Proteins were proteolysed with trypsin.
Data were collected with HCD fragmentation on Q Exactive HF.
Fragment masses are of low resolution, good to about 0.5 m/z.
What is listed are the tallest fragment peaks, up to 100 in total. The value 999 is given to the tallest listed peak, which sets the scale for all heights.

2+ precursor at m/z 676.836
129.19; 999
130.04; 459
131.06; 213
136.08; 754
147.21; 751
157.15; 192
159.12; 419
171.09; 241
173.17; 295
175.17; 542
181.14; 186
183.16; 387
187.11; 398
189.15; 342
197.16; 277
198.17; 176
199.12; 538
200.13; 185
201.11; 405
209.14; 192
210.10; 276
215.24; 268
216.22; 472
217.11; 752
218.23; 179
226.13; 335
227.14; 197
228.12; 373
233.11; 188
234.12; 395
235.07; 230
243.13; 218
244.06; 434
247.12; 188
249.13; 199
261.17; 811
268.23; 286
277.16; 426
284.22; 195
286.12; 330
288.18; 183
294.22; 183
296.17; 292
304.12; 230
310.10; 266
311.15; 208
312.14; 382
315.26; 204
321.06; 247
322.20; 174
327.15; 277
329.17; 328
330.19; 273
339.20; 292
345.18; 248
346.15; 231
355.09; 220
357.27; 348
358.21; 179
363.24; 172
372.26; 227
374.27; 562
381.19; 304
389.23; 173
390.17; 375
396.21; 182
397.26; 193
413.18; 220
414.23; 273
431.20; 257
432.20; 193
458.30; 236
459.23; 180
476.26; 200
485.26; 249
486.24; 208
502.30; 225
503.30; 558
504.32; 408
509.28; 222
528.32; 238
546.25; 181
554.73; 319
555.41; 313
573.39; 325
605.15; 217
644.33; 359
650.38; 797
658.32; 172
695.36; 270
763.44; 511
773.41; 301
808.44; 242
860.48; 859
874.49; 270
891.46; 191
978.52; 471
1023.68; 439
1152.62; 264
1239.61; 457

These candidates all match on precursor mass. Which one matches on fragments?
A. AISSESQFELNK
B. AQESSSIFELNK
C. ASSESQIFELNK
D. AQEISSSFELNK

Option C, ASSESQIFELNK. Matching b and y ions: 6 for A, 8 for B, 10 for C and 8 for D.

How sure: 99%
Labelled peaks:
* 129.19 = y(1)-H2O
* 147.21 = y(1)
* 159.12 = b(2)
* 228.12 = b(3)-H2O
* 243.13 = y(2)-H2O
* 261.17 = y(2)
* 374.27 = y(3)
* 485.26 = y(4)-H2O
* 503.30 = y(4)
* 650.38 = y(5)
* 763.44 = y(6)
* 874.49 = y(7)-NH3
* 891.46 = y(7)
* 978.52 = y(8)